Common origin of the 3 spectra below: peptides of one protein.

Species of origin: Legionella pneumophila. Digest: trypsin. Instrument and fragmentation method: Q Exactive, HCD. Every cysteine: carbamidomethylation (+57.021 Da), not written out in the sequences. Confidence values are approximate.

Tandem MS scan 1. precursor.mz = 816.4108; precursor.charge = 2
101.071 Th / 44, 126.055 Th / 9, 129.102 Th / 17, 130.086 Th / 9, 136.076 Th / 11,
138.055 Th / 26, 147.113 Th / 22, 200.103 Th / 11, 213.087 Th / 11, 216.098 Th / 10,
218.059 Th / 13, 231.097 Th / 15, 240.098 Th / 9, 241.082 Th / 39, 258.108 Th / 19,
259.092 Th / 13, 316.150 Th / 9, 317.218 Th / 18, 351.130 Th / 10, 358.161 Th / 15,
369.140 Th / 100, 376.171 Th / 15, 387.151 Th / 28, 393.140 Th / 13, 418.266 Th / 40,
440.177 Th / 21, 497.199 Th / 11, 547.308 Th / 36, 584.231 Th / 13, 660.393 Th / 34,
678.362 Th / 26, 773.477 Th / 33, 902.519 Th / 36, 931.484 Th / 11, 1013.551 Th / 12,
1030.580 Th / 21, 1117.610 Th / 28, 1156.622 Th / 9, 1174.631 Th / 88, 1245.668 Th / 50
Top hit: EEQAGSQELLETGIK (high)
Explained peaks: 101.07 [Imm-Q], 129.10 [y1-H2O], 130.09 [y1-NH3], 147.11 [y1], 200.10 [QA internal], 216.10 [SQ internal], 231.10 [a2], 240.10 [EQ-H2O internal], 241.08 [b2-H2O], 258.11 [EQ internal], 259.09 [b2], 317.22 [y3], 369.14 [b3-H2O], 387.15 [b3], 418.27 [y4], 440.18 [b4-H2O], 497.20 [b5-H2O], 547.31 [y5], 584.23 [b6-H2O], 660.39 [y6], 678.36 [y13-H2O(2+)], 773.48 [y7], 902.52 [y8], 1013.55 [y9-NH3], 1030.58 [y9], 1117.61 [y10], 1156.62 [y11-H2O], 1174.63 [y11], 1245.67 [y12]

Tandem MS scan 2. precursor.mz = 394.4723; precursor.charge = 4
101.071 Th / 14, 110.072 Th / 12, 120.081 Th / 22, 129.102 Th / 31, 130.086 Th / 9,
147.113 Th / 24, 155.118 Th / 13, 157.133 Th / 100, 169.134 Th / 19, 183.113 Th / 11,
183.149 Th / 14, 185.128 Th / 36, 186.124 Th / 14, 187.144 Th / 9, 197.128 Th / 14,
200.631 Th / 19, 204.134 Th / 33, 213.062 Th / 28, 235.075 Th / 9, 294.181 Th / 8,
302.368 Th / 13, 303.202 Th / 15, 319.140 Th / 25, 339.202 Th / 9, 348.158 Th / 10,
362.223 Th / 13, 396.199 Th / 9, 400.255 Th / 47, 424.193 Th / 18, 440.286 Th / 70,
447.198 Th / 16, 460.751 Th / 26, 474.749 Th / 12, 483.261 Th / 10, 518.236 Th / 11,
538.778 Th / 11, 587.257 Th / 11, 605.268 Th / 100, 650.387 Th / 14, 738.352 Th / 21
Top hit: KAENTGHPIQVPVGK (high)
Explained peaks: 101.07 [Imm-Q], 110.07 [Imm-H], 129.10 [y1-H2O], 130.09 [y1-NH3], 147.11 [y1], 183.11 [b2-NH3], 186.12 [y2-H2O], 200.63 [y4(2+)], 204.13 [y2], 303.20 [y3], 339.20 [PIQ internal], 362.22 [y7-NH3(2+)], 400.26 [y4], 474.75 [b9(2+)], 538.78 [b10(2+)], 738.35 [b7]

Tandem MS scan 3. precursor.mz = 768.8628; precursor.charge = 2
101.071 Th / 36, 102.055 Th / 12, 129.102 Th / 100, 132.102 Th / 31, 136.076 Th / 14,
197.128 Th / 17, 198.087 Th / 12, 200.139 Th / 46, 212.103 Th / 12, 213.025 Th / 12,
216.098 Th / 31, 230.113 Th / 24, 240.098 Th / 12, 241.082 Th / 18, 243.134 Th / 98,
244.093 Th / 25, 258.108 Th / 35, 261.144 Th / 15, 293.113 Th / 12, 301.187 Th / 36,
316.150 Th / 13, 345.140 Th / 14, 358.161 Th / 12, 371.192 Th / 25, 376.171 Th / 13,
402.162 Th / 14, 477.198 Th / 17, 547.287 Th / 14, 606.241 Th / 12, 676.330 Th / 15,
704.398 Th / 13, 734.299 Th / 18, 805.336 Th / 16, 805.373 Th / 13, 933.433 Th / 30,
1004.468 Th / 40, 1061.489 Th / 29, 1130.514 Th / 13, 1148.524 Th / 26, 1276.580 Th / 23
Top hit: KAPSYEEQAGSQEL (high)
Explained peaks: 101.07 [Imm-Q], 102.06 [Imm-E], 132.10 [y1], 136.08 [Imm-Y], 198.09 [SQ-H2O internal], 200.14 [b2], 216.10 [SQ internal], 230.11 [EQ-CO internal], 240.10 [EQ-H2O internal], 243.13 [y2-H2O], 258.11 [EQ internal], 261.14 [y2], 293.11 [YE internal], 345.14 [SQE internal], 371.19 [y3-H2O], 402.16 [GSQE internal], 477.20 [PSYE internal], 547.29 [b5], 606.24 [PSYEE internal], 676.33 [b6], 734.30 [PSYEEQ internal], 805.37 [b7], 933.43 [b8], 1004.47 [b9], 1061.49 [b10], 1130.51 [b11-H2O], 1148.52 [b11], 1276.58 [b12]

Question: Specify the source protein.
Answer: ATP synthase subunit beta (atpD, Q5ZRA1).

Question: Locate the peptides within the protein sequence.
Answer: KAENTGHPIQVPVGK (66-80), KAPSYEEQAGSQEL (111-124), EEQAGSQELLETGIK (116-130).

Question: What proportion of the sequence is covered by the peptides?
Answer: 35 of 458 residues (8%).